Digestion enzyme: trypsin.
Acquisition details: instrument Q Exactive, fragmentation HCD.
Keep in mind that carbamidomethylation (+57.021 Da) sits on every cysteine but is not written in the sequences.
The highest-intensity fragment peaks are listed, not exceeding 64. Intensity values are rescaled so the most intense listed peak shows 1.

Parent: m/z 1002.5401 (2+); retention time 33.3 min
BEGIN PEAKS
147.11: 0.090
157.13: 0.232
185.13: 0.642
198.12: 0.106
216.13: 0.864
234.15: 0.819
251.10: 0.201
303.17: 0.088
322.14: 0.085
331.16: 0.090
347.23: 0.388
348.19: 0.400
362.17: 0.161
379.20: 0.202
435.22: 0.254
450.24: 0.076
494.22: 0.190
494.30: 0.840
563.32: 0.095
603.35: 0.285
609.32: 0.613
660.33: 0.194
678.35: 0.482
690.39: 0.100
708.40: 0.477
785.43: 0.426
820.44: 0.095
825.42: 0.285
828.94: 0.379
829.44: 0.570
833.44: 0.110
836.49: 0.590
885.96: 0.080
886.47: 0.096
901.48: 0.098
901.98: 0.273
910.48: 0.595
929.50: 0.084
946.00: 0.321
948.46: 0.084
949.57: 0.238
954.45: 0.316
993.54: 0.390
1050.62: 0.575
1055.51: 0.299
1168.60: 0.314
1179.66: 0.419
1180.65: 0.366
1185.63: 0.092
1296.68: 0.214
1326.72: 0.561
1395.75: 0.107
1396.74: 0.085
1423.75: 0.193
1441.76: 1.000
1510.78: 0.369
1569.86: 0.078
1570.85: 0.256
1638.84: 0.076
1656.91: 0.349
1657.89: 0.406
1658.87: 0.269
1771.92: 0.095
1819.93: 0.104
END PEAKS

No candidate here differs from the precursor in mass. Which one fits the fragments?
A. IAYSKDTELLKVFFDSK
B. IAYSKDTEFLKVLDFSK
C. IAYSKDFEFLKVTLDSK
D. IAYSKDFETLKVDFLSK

D
b and y ion matches: 18 for A, 26 for B, 22 for C and 32 for D.

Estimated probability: 0.99
What each peak is: y1 (147.11) | a2 (157.13) | b2 (185.13) | y2-H2O (216.13) | y2 (234.15) | internal-YS (251.10) | internal-AYS (322.14) | internal-SKD (331.16) | y3 (347.23) | b3 (348.19) | internal-VDF (362.17) | internal-YSK (379.20) | b4 (435.22) | internal-AYSK (450.24) | internal-YSKD (494.22) | y4 (494.30) | b5 (563.32) | y5 (609.32) | b6-H2O (660.33) | b6 (678.35) | y6-H2O (690.39) | y6 (708.40) | y13++ (785.43) | b7 (825.42) | y14++ (828.94) | y14++ isotope (829.44) | y7 (836.49) | b15++ (885.96) | b15++ isotope (886.47) | y15-H2O++ (901.48) | y15-NH3++ (901.98) | y15++ (910.48) | b16++ (929.50) | y16++ (946.00) | y8 (949.57) | b8 (954.45) | precursor-H2O++ (993.54) | y9 (1050.62) | b9 (1055.51) | b10 (1168.60) | y10 (1179.66) | b11 (1296.68) | y11 (1326.72) | b12 (1395.75) | y12-H2O (1423.75) | y12 (1441.76) | b13 (1510.78) | y13 (1569.86) | y15 (1819.93)